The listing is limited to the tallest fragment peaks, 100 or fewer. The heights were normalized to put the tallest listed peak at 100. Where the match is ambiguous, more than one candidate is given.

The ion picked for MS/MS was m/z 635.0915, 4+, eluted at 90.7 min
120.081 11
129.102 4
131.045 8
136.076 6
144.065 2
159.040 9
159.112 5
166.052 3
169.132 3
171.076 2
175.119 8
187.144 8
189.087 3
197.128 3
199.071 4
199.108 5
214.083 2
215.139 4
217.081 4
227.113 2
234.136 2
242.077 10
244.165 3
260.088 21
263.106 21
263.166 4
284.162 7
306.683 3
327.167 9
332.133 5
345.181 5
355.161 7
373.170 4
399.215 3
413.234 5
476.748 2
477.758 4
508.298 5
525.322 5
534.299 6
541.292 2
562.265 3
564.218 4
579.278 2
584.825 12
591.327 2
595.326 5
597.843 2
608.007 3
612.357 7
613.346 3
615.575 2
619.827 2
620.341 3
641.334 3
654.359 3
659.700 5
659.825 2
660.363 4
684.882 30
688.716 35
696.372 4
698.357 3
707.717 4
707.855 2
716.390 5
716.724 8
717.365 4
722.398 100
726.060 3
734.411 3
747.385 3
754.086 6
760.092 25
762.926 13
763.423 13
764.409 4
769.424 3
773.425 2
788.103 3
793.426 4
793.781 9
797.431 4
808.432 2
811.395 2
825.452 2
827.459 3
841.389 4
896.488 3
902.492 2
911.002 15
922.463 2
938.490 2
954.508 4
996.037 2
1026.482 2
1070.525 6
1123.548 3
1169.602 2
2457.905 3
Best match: [Carbamyl]-DTLTSRPAQGVVTTLENVSPPRR (90%)
Modified residues: carbamylation on the N-terminus
Molecular formula: C106H181N35O37
Monoisotopic mass: 2536.3358 Da
Error: +0.4 ppm
Intensity explained: 65%
From protein: Fibronectin (FN1, P02751)
Organism: Homo sapiens
Peak assignments:
a1 131.05
b1 159.04
internal TS-H2O 171.08
y1 175.12
internal TL-CO 187.14
internal TS 189.09
internal TL-H2O 197.13
internal TL 215.14
b2-H2O 242.08
b2 260.09
y4++ 263.17
internal VSP 284.16
y5++ 306.68
a3 345.18
b3-H2O 355.16
b3 373.17
y7++ 413.23
y8++ 477.76
y4-NH3 508.30
y4 525.32
y9++ 534.30
y10++ 584.83
y5-NH3 595.33
y5 612.36
y18+++ 659.70
y12++ 684.88
y19+++ 688.72
y20+++ 722.40
y13++ 734.41
y21+++ 760.09
y14++ 762.93
y14++ isotope 763.42
y22+++ 793.78
y7-NH3 808.43
y17-NH3++ 902.49
y17++ 911.00
y8 954.51
b10 1070.53
b11 1169.60

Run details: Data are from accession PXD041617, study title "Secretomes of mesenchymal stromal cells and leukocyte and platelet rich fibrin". Species of origin: Homo sapiens. Sample conditions: material: L-PRF conditioned medium; extract: conditioned medium, 3 kDa ultrafiltration. Peptides were produced with trypsin as the protease. Instrument: LTQ Orbitrap Elite, HCD.